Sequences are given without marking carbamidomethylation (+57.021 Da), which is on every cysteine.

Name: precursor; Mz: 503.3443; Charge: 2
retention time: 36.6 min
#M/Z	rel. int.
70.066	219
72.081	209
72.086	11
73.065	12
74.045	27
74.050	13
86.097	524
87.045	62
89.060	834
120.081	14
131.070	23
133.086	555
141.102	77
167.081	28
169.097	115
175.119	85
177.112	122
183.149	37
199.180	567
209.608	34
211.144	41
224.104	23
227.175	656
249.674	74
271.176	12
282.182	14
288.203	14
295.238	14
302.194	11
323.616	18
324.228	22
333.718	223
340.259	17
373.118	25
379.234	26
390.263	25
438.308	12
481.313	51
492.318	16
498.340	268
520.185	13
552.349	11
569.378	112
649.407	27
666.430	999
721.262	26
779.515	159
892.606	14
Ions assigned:
175.119	y1 +R
288.203	y2 +L
498.340	y4 +PL
249.674	y4++
569.378	y5 +A
666.430	y6 +P
333.718	y6++
779.515	y7 +L
390.263	y7++
892.606	y8 +L
227.175	b2 +LL
340.259	b3 +L
271.176	y2-NH3
481.313	y4-NH3
552.349	y5-NH3
649.407	y6-NH3
199.180	a2
141.102	int PA-CO
169.097	int PA
183.149	int LP-CO
211.144	int LP
282.182	int LPA
324.228	int LLP
379.234	int LPAP
492.318	int PAPLL
70.066	imm(P)
86.097	imm(L/I)
Possible sequences:
* LLLPAPLLR | 99%
Modified residues: none
Molecular formula: C49H88N12O10
Bond coverage: 7 of 8
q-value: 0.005
Neutral mass: 1004.674 Da
Order taken from the database: P6-L7

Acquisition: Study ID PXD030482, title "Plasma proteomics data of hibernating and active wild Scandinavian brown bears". Species sampled: Ursus arctos arctos. Experimental condition: material: blood plasma (EDTA); extract: 50K MWCO filter permeate. Proteins were subjected to digestion with trypsin. Spectra from Q Exactive HF, fragmentation method HCD.